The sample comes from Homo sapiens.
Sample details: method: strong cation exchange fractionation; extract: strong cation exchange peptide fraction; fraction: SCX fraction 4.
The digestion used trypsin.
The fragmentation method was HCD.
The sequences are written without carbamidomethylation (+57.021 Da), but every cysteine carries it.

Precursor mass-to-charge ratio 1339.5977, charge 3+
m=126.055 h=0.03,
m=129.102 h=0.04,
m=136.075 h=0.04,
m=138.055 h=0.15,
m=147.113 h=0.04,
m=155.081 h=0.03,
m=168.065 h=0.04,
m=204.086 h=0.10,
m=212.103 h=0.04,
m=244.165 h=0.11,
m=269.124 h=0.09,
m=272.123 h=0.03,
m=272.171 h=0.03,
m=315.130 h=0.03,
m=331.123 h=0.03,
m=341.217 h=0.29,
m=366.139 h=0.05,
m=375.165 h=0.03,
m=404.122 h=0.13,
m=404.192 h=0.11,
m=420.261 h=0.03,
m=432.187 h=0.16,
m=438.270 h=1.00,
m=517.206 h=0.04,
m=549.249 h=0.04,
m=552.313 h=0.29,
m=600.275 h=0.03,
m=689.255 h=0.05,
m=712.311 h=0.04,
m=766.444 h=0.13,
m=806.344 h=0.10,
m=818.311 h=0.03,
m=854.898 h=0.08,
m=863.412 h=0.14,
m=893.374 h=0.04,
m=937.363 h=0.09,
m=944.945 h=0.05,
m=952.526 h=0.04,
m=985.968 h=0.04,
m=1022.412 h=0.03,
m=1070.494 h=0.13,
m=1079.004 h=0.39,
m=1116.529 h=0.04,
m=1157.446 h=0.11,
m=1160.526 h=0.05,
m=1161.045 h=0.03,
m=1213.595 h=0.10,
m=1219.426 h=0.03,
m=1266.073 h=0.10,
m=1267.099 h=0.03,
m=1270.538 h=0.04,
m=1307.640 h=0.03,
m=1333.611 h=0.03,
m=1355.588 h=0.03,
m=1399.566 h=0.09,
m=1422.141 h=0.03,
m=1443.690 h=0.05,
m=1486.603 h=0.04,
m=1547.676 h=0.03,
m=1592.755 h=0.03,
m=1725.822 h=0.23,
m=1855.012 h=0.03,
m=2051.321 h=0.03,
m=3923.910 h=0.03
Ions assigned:
  129.102 y1-H2O
  136.075 immonium Y
  147.113 y1
  155.081 PG internal
  212.103 PN internal
  244.165 y2
  269.124 PGN internal
  341.217 y3
  375.165 PNY internal
  404.122 b4
  420.261 y4-H2O
  432.187 NYPG internal
  438.270 y4
  517.206 b5
  552.313 y5
  600.275 PGNYPA internal
  689.255 b7
  766.444 y7
  818.311 b8-H2O
  854.898 y15-NH3^2
  863.412 y15^2
  937.363 b9
  944.945 y16^2
  952.526 y8
  1070.494 y19-NH3^2
  1079.004 y19^2
  1157.446 b11
  1160.526 y20^2
  1213.595 y10
  1266.073 y22^2
  1270.538 b12
  1422.141 y25-NH3^2
  1443.690 y12
  1486.603 b14
  1725.822 y15
Proposed peptide: CGGELGDFTGYIESPNYPGNYPANTECTWTINPPPK
How sure: 99%
Modified residues: only the fixed ones; Protein match: Signal peptide, CUB and EGF-like domain-containing protein 2 (SCUBE2, Q9NQ36); Stretches of unproven order: C1-E4, G6-D7, F8-T9, G10-Y11, E13-S14, P15-N16, P18-N20, P22-N24, T25-E26, C27-T28, T30-I31